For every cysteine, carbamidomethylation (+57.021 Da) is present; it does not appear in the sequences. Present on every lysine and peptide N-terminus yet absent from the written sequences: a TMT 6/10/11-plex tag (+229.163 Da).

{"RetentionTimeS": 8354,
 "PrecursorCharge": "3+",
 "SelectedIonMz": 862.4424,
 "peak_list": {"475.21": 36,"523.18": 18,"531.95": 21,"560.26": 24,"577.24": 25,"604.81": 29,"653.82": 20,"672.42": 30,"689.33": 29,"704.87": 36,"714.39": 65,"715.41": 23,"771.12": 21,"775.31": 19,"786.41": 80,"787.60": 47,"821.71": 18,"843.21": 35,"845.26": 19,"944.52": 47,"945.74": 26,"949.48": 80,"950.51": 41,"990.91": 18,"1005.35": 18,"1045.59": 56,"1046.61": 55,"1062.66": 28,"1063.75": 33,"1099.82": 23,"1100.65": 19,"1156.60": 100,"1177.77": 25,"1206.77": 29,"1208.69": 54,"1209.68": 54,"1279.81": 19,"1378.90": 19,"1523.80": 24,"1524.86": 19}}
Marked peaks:
1156.60  b17^2
949.48  b6
786.41  b5
714.39  y5
1045.59  y8
1208.69  y9
944.52  y7
787.60  b5 iso1
950.51  b6 iso1
704.87  y11^2
843.21  y6
672.42  b4
689.33  b10^2
604.81  y9^2
1062.66  b7
1177.77  b8
577.24  y4
560.26  y4-17
1523.80  y12
1099.82  b16^2
715.41  y5 iso1
531.95  b7^2
771.12  b11^2
653.82  b9^2
1279.81  y10
1524.86  y12 iso1
821.71  b12^2
1005.35  b15^2 or y16-18^2
ID: DITLNYIDEAYTTEHW(kyn)IVR 90%
Formula: C114[13C]4H178N27[15N]O37; Theoretical neutral mass: 2584.3012 Da; Intensity explained: 75%; Protein match: dolichyl-diphosphooligosaccharide--protein glycotransferase (PAPYR_2101, A0ABQ8UQT7); Protein positions: 1533-1551; Observed mass: 2584.305 Da; Residues whose order the peaks leave open: D1-L4, V18-R19

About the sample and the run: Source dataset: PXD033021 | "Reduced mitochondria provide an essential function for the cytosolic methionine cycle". Species: Paratrimastix pyriformis. Recorded for this sample: material: cells; tmt channels: differential centrifugation subcellular fractions (LOPIT). The peptides result from digestion with trypsin. Note that the data were acquired on Orbitrap Fusion with CID fragmentation. Low-resolution MS/MS; allow 0.5 m/z on fragment masses.